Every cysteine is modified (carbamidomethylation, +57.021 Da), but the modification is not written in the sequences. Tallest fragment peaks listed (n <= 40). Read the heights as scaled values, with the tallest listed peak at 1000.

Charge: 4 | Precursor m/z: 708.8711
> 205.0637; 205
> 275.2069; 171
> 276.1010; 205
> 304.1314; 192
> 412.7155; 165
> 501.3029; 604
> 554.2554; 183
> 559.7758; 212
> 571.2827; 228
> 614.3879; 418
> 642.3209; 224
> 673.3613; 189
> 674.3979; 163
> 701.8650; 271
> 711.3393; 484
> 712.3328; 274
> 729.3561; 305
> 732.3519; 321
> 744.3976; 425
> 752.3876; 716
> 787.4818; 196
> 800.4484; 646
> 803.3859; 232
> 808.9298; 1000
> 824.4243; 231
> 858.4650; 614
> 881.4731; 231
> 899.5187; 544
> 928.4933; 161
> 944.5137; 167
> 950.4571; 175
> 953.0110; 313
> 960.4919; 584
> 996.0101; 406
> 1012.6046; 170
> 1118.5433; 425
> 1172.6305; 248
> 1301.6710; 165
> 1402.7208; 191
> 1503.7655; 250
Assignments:
205.0637: internal-GM[Oxidation]
275.2069: y2
276.1010: internal-AGM[Oxidation]
304.1314: internal-GM[Oxidation]V
501.3029: y4
554.2554: b6-NH3
571.2827: b6
614.3879: y5
642.3209: b7
701.8650: y12^2+
711.3393: b8-H2O
729.3561: b8
752.3876: y13^2+
800.4484: y7
808.9298: y14^2+
824.4243: b9-H2O
858.4650: y15^2+
899.5187: y8
928.4933: y17-CH4SO^2+
960.4919: y17^2+
996.0101: y18^2+
1012.6046: y9
1172.6305: y10
1301.6710: y11
1402.7208: y12
1503.7655: y13
Proposed peptides:
  SGLQNAASIAGM[Oxidation]VLTTECIVADLPEKK (prob. 90%)
PTMs: oxidation on M12
Precursor mass error: +5.1 ppm
Share of listed intensity explained: 73%
Order not shown by the fragments: S1-A6, G11-M12, A21-D22, P24-E25
Likely co-fragmented peptide: SMPNLLHVLPAFADEAELR (3+, m/z 708.37): y6 732.3519, y7 803.3859, y8 950.4571, y10 1118.5433

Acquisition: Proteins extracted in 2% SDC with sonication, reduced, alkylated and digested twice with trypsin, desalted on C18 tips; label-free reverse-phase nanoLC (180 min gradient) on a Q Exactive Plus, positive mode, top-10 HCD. Experimental condition: organism: Synechococcus; treatment: cyanophage infection. Proteolysis: trypsin. Fragmentation by HCD.